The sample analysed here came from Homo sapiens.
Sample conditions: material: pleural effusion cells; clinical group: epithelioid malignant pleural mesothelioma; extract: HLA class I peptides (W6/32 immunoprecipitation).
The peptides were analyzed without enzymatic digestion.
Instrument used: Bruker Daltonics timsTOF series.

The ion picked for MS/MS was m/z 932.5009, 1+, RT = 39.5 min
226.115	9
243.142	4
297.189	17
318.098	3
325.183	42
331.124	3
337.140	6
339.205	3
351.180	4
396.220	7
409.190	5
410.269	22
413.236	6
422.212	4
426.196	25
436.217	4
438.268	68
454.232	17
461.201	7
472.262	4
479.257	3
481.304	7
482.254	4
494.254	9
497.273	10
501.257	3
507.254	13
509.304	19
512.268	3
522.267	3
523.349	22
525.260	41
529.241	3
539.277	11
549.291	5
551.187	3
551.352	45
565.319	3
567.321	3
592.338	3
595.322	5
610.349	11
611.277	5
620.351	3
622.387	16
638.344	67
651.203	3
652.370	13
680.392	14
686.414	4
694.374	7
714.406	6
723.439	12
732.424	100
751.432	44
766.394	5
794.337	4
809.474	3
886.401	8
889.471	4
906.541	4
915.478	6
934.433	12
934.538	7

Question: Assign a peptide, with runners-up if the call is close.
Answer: AEPGAVLLY 99%

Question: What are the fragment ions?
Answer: 226.115 int PGA; 325.183 int PGAV; 426.196 b5; 438.268 int PGAVL; 497.273 a6; 507.254 b6-H2O; 525.260 b6; 551.352 int PGAVLL; 610.349 a7; 638.344 b7; 723.439 a8; 732.424 y7; 751.432 b8; 915.478 precursor-NH3